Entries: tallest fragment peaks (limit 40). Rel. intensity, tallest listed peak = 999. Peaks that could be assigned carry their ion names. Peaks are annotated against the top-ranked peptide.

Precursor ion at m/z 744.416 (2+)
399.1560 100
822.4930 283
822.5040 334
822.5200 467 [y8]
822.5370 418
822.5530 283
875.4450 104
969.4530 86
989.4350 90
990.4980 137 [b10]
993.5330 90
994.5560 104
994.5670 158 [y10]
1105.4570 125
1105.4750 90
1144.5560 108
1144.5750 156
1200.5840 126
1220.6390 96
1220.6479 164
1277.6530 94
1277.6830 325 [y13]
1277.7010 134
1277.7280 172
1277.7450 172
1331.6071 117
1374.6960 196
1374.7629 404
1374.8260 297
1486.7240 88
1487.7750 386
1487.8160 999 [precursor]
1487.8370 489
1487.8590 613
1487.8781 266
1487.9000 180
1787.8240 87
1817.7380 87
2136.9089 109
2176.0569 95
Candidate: IPGPEGDPARPVAVL (prob. 0.90)
Modifications: none; Formula: C67H110N18O20; Share of listed intensity explained: 24%; Bonds covered: 4 of 14; Measured neutral mass: 1486.817 Da; Order taken from the database: I1-P2, G3-E5, G6-D7, P8-R10, P11-L15

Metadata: This one is from Homo sapiens. Sample conditions: run type: fraction series; strain: IHW09072; material: HLA-homozygous B lymphoblastoid cells; medium: RPMI with 15% fetal bovine serum and sodium pyruvate; extract: HLA-DQ-bound peptides (SPVL3 antibody affinity eluate); fraction: RP-HPLC fraction 21. Measurement was carried out with no protease digestion. The mass spectrometer used for acquisition was TripleTOF 5600.